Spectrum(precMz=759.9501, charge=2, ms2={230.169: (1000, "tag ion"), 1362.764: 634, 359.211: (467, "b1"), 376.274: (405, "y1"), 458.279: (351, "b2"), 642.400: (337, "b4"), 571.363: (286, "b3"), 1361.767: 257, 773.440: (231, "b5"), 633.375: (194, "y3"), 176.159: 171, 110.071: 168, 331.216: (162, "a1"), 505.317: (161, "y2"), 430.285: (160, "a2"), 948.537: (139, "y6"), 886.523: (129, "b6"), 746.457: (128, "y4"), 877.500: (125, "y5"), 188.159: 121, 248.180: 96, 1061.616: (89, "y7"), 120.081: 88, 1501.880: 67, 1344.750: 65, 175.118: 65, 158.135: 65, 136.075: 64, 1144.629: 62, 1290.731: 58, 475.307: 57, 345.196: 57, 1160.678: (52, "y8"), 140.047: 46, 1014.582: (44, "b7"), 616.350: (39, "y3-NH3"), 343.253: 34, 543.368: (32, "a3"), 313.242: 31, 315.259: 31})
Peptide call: [TMT6plex]-EVLAMIQEK[TMT6plex] 99%
Chemical formula: C62[13C]8H121N13[15N]2O19S | Monoisotopic mass: 1517.8893 Da | Precursor error: -2.4 ppm | Intensity explained: 67% | Cleavages seen: 8 of 8 | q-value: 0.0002 | Observed mass: 1517.886 Da

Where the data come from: Material from Nematostella vectensis was analysed. Sample details: material: decellularized mesoglea (extracellular matrix). The digest was prepared with trypsin. What were the spectra measured on? Q Exactive.